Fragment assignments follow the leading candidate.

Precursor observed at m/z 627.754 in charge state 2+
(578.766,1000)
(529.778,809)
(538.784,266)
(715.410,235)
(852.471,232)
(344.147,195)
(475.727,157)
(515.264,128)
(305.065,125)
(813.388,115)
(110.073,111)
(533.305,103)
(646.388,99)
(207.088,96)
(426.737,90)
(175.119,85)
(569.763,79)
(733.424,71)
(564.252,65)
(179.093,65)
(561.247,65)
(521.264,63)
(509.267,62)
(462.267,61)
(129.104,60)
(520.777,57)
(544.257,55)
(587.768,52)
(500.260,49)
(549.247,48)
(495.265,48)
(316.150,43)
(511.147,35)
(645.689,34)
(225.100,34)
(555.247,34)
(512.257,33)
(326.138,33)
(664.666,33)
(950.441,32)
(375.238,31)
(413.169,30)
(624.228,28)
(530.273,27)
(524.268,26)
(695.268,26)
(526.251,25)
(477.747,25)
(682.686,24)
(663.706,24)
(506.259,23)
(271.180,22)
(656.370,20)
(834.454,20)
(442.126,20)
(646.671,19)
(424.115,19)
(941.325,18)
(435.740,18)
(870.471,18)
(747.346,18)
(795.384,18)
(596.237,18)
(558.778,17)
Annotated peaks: y1 (175.119); y3 (375.238); y4 (462.267); y5 (533.305); y6 (646.388); y7 (813.388); y8 (950.441); y8++ (475.727); y9++ (544.257); b2 (305.065); b3 (442.126); y2-NH3 (271.180); y7-H3PO4 (715.410); y7-H2O (795.384); y8-H3PO4 (852.471); y8-H3PO4++ (426.737); y9-H3PO4++ (495.265); b2-H3PO4 (207.088); b3-H3PO4 (344.147); b3-H2O (424.115); b4-H3PO4 (511.147); b5-H3PO4 (624.228); b6-H3PO4 (695.268); p-H3PO4++ (578.766); immonium H (110.073)
Leading candidate: S[Phospho]HHS[Phospho]LASSLR (0.99)
Formula: C45H77N17O21P2 | Theoretical neutral mass: 1253.4955 Da | Bonds covered: 8 of 9 | Protein: Segment polarity protein dishevelled homolog DVL-3 (DVL3, Q92997) | Neutral mass: 1253.493 Da | Residues the ladder does not order: S8-L9

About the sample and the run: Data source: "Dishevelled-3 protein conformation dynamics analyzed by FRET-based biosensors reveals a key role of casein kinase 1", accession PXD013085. Source organism: Homo sapiens. Recorded for this sample: strain: HEK293; material: immunoprecipitated FLAG-DVL3 gel band from cells; genotype: FLAG-DVL3 overexpression; extract: TiO2 phosphopeptide enrichment; method: nanoLC-MS/MS DDA HCD, 65 min gradient. Digestion enzyme: trypsin. Frag. method: HCD.